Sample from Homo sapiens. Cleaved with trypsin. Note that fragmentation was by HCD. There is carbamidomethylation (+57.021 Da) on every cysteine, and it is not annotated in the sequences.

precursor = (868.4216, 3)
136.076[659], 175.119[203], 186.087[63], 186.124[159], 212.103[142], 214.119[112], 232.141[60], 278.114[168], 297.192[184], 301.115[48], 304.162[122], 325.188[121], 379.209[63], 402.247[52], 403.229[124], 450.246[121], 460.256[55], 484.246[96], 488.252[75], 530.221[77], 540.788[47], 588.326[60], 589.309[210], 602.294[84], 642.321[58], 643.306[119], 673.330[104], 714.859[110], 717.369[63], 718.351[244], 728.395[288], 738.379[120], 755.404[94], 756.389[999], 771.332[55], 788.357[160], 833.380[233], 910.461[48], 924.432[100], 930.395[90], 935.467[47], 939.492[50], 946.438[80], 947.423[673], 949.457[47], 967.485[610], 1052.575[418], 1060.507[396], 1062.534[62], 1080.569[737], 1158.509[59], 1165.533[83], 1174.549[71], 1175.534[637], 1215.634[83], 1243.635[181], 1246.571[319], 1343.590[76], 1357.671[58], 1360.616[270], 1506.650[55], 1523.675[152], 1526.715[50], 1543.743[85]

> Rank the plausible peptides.
EEDRIIPGGIYNADLNDEWVQ(+0.98)R 99%

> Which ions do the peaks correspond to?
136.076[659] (Y immonium), 175.119[203] (y1), 186.087[63] (NA internal), 186.124[159] (none), 212.103[142] (PGG internal), 214.119[112] (none), 232.141[60] (none), 278.114[168] (YN internal), 297.192[184] (none), 301.115[48] (NAD internal), 304.162[122] (y2), 325.188[121] (IPGG internal), 379.209[63] (none), 402.247[52] (none), 403.229[124] (y3), 450.246[121] (none), 460.256[55] (none), 484.246[96] (b9^2), 488.252[75] (PGGIY internal), 530.221[77] (b4), 540.788[47] (b10^2), 588.326[60] (none), 589.309[210] (y4), 602.294[84] (PGGIYN internal), 642.321[58] (none), 643.306[119] (b5), 673.330[104] (none), 714.859[110] (b13^2), 717.369[63] (none), 718.351[244] (y5), 728.395[288] (a6), 738.379[120] (b6-18), 755.404[94] (none), 756.389[999] (b6), 771.332[55] (none), 788.357[160] (none), 833.380[233] (y6), 910.461[48] (b8), 924.432[100] (y16^2), 930.395[90] (y7-17), 935.467[47] (none), 939.492[50] (a9), 946.438[80] (none), 947.423[673] (y7), 949.457[47] (none), 967.485[610] (b9), 1052.575[418] (a10), 1060.507[396] (y8), 1062.534[62] (none), 1080.569[737] (b10), 1158.509[59] (y9-17), 1165.533[83] (none), 1174.549[71] (none), 1175.534[637] (y9), 1215.634[83] (a11), 1243.635[181] (b11), 1246.571[319] (y10), 1343.590[76] (y11-17), 1357.671[58] (b12), 1360.616[270] (y11), 1506.650[55] (y12-17), 1523.675[152] (y12), 1526.715[50] (b14-17), 1543.743[85] (b14)

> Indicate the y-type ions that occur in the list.
y1, y2, y3, y4, y5, y6, y7, y8, y9, y10, y11, y12 and y16.

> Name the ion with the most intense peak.
m/z 756.389 corresponds to b6, i.e. the first 6 residues (EEDRII), charge 1+.

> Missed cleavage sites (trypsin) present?
After R4; 1 in total.